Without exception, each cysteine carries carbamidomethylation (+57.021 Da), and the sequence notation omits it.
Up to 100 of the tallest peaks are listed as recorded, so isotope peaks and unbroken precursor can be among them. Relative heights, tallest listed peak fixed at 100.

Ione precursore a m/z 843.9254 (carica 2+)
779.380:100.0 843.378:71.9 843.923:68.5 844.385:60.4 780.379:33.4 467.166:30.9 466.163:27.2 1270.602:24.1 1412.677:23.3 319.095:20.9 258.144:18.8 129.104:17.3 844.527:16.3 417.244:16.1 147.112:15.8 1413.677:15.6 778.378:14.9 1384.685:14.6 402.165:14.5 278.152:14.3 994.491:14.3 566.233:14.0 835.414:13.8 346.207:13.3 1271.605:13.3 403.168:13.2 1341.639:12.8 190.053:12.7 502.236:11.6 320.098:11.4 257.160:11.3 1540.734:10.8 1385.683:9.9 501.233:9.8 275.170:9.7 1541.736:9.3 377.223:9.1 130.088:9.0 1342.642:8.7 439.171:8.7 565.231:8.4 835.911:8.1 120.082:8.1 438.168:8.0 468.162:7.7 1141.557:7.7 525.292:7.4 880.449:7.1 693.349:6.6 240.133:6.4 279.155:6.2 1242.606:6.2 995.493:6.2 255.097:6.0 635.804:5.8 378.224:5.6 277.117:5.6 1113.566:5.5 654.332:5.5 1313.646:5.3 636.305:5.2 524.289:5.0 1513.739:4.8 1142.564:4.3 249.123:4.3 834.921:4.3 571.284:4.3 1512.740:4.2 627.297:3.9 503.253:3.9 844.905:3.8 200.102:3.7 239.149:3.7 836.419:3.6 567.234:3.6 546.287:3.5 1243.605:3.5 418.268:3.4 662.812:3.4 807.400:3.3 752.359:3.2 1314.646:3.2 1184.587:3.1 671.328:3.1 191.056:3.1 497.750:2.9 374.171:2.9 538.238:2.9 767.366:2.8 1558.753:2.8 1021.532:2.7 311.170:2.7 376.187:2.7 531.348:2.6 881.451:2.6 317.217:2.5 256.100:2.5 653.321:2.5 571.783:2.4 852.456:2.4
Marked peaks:
120.08	Imm-F
130.09	y1-NH3+
147.11	y1+
257.16	y2-H2O+
258.14	y2-NH3+
275.17	y2+
346.21	y3+
417.24	y4+
497.75	b9++
503.25	b5+
546.29	y5+
571.28	b10++
571.78	b10++ iso1
627.30	b11-NH3++
635.80	b11++
636.31	b11++ iso1
662.81	b12-NH3++
671.33	b12++
693.35	y6+
767.37	b7+
807.40	y7+
834.92	prec-H2O++
835.41	prec-NH3++
835.91	prec-NH3++ iso1
836.42	prec-NH3++ iso2
843.92	prec++
852.46	a8+
880.45	b8+
881.45	b8+ iso1
994.49	b9+
995.49	b9+ iso1
1021.53	y9+
1113.57	a10+
1141.56	b10+
1142.56	b10+ iso1
1184.59	y10+
1242.61	a11+
1243.61	a11+ iso1
1270.60	b11+
1271.61	b11+ iso1
1313.65	a12+
1314.65	a12+ iso1
1341.64	b12+
1342.64	b12+ iso1
1384.69	a13+
1385.68	a13+ iso1
1412.68	b13+
1413.68	b13+ iso1
1512.74	a14+
1513.74	a14+ iso1
1540.73	b14+
1541.74	b14+ iso1
Peptide candidates: {"ASTSRYTLNFEAAQK": "99%"}
Mods: none | Calculated monoisotopic mass: 1685.8373 Da | Precursor error: -0.6 ppm | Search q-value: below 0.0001 | Neutral mass: 1685.836 Da

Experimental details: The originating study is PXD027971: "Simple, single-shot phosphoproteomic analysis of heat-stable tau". Organisms in this study: Macaca mulatta and Rattus norvegicus. Sample details: material: dorsolateral prefrontal cortex; time: 28.6 years of age; age group: aged; extract: heat-stable fraction, total lysate (unenriched). enzyme=trypsin. Acquisition instrument: Q Exactive.